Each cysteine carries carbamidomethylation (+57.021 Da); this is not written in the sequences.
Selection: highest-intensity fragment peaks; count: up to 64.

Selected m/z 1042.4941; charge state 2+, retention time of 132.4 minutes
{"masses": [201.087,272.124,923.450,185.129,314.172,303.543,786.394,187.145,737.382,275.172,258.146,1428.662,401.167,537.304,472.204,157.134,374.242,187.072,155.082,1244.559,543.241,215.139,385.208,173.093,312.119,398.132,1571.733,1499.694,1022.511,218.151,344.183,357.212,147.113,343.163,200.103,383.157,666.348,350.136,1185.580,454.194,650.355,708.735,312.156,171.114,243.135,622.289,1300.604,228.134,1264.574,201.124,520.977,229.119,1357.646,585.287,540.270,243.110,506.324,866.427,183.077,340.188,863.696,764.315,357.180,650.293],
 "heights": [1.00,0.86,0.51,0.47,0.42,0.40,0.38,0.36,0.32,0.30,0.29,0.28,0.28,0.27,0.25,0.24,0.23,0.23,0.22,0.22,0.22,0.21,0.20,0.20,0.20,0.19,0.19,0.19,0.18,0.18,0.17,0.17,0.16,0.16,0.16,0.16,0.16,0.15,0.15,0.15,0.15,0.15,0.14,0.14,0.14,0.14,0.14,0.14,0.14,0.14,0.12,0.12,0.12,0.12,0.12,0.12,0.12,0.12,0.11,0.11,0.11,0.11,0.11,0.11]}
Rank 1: IAEAEAAGADYVGEAEYVQK
Est. probability: 99%
Competing matches: none
PTMs: none
Molecular formula: C91H138N22O34
Precursor mass error: -0.4 ppm
Backbone bonds with an ion: 16 of 19
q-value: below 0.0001
Species: Staphylococcus aureus
Observed mass: 2082.974 Da
Residues the ladder does not order: I1-A2, E5-A6, G8-A9
Marked peaks: 147.113 -> y1; 157.134 -> a2; 185.129 -> b2; 200.103 -> internal AAG; 258.146 -> y2-NH3; 272.124 -> internal AEA; 275.172 -> y2; 314.172 -> b3; 343.163 -> internal AEAA; 350.136 -> internal ADY; 357.180 -> internal VGEA; 357.212 -> y3-NH3; 374.242 -> y3; 385.208 -> b4; 401.167 -> internal AEAE; 537.304 -> y4; 585.287 -> b6; 666.348 -> y5; 737.382 -> y6; 866.427 -> y7; 923.450 -> y8; 1022.511 -> y9; 1185.580 -> y10; 1300.604 -> y11; 1428.662 -> y13; 1499.694 -> y14

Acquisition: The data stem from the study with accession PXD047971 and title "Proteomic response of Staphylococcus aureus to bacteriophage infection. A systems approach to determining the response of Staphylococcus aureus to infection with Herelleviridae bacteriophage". organism=Staphylococcus aureus. Experimental condition: strain: SA191REV (sequence type 239); material: cells; medium: LB. The peptides result from digestion with trypsin. Acquisition was done on Q Exactive HF.